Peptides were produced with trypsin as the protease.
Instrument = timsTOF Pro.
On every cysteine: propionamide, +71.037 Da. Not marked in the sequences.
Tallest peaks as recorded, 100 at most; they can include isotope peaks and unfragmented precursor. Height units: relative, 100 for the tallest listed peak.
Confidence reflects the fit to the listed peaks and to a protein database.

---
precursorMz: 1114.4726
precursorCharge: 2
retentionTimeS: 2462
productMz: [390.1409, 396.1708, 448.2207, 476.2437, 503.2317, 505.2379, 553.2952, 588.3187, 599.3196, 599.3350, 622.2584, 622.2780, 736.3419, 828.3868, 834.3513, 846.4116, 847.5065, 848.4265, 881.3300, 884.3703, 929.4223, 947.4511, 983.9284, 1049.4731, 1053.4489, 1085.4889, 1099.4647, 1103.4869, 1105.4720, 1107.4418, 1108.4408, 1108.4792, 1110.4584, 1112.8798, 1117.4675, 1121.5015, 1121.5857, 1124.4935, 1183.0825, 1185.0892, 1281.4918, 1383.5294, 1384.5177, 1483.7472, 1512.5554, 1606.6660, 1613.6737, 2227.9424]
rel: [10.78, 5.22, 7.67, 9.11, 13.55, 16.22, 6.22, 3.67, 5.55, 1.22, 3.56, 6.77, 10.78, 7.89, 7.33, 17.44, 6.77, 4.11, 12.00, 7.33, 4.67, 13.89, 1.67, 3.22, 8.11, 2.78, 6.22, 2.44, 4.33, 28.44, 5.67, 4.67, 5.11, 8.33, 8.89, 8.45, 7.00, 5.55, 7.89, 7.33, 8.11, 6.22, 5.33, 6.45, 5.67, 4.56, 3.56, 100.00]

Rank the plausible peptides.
{"SCQLITETCPEGSDCGESR": "almost certain"}

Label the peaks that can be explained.
448.22	y4
622.26	y5
881.33	y8
1107.44	y10
1281.49	y11
983.93	y17^2
390.14	b3
503.23	b4
846.41	b7
947.45	b8
1121.50	b9
1606.67	b14
828.39	b7-H2O
929.42	b8-H2O
1103.49	b9-H2O
1105.47	parent-H2O^2
2227.94	parent
1108.44	y10 isotope

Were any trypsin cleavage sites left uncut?
No, none.

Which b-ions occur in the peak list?
b3, b4, b7, b8, b9 and b14.

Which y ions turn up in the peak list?
y4, y5, y8, y10, y11 and y17.